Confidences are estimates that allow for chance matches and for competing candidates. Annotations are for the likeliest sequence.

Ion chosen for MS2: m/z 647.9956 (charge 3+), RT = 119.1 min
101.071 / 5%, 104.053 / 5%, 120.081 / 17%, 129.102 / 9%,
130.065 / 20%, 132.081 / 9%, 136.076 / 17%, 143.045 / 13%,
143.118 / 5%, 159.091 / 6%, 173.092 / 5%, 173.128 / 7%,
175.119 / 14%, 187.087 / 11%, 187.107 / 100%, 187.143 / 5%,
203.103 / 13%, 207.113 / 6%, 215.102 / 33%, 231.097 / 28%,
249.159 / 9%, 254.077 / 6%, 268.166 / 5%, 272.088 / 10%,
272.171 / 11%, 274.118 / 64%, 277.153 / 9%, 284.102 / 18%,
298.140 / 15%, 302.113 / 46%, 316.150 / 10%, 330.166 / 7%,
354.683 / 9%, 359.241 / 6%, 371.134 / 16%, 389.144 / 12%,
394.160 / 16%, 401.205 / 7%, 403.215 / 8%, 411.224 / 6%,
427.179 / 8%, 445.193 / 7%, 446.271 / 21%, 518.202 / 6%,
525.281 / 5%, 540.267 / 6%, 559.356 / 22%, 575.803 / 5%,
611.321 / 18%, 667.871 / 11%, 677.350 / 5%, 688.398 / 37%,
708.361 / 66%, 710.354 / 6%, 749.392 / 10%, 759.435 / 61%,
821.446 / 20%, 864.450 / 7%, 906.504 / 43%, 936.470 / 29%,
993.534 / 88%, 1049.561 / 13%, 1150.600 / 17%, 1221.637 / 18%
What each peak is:
- imm(M), 104.053
- imm(Y), 136.076
- internal-AT, 173.092
- y1, 175.119
- a2, 187.107
- internal-TE-CO, 203.103
- b2, 215.102
- internal-TE, 231.097
- internal-YL-CO, 249.159
- y2, 272.171
- internal-YL, 277.153
- b3-H2O, 298.140
- b3, 316.150
- internal-VTE, 330.166
- y6^2, 354.683
- internal-TEY, 394.160
- internal-ATLD, 401.205
- y3, 403.215
- y7^2, 411.224
- b4-H2O, 427.179
- b4, 445.193
- y9^2, 525.281
- y4, 540.267
- y10^2, 575.803
- y11^2, 611.321
- y12^2, 667.871
- y6, 708.361
- y13^2, 749.392
- y7, 821.446
- y15^2, 864.450
- y8, 936.470
- y9, 1049.561
- y10, 1150.600
- y11, 1221.637
Top candidate: DVTEYLATLDLPAHMPR
Conf.: 0.99
PTMs: none; Molecular formula: C86H136N22O27S; Calculated mass: 1940.9666 Da; Share of listed intensity explained: 49%; Bond coverage: 14 of 16; From protein: Glycolate oxidase iron-sulfur subunit (glcF, Q1MKZ2); Organism: Rhizobium johnstonii; Precursor neutral mass: 1940.965 Da; Order not shown by the fragments: D1-V2, P12-A13
Likely interfering peptide: DWSFAEISALR/2 at m/z 647.82, with b2 302.113, y3 359.241, b3 389.144, y4 446.271, y5 559.356, y6 688.398, y7 759.435, y8 906.504, y9 993.534

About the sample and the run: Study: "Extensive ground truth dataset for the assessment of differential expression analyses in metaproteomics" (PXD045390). Cleavage enzyme: trypsin. Instrument: Orbitrap Exploris 480, HCD.